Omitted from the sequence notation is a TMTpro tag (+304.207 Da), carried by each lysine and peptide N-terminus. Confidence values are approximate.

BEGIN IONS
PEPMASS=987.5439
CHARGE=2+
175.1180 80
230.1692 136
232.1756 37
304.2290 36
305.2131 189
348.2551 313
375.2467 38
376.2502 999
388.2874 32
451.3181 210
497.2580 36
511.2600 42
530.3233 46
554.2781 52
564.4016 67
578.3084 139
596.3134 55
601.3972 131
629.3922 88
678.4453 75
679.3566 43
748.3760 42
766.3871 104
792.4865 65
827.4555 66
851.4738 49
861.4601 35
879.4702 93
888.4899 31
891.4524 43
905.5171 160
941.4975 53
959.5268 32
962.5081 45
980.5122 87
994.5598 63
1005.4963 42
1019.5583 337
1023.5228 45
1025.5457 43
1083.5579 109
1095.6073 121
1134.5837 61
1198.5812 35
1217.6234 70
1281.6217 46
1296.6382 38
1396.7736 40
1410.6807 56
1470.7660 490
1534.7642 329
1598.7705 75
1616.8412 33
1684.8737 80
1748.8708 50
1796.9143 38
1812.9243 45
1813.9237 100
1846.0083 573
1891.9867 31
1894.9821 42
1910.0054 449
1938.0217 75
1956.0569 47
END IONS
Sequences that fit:
- ASDTSITW[Oxidation]NNLK (confidence 90%)
Modified residues: oxidation on W8
Precursor error: +0.9 ppm
Intensity explained: 39%
Observed mass: 1973.073 Da
Residues the ladder does not order: S2-D3
Fragment matches: 451.3181 [y1 +K], 564.4016 [y2 +L], 678.4453 [y3 +N], 792.4865 [y4 +N], 994.5598 [y5 +W[Oxidation]], 1095.6073 [y6 +T], 1396.7736 [y9 +TSI], 376.2502 [b1 +A], 578.3084 [b3 +SD], 679.3566 [b4 +T], 766.3871 [b5 +S], 879.4702 [b6 +I], 980.5122 [b7 +T], 1296.6382 [b9 +W[Oxidation]N], 1410.6807 [b10 +N], 748.3760 [b5-H2O], 861.4601 [b6-H2O], 962.5081 [b7-H2O], 348.2551 [a1], 851.4738 [a6], 305.2131 [tag ion]

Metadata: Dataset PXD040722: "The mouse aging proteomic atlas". The sample originates from Mus musculus. Experimental condition: strain: C57BL/6J; genotype: wild type; mixed in run: ages 6, 15, 24 and 30 months. Proteolytic enzyme: trypsin. The data come from Orbitrap Fusion Lumos.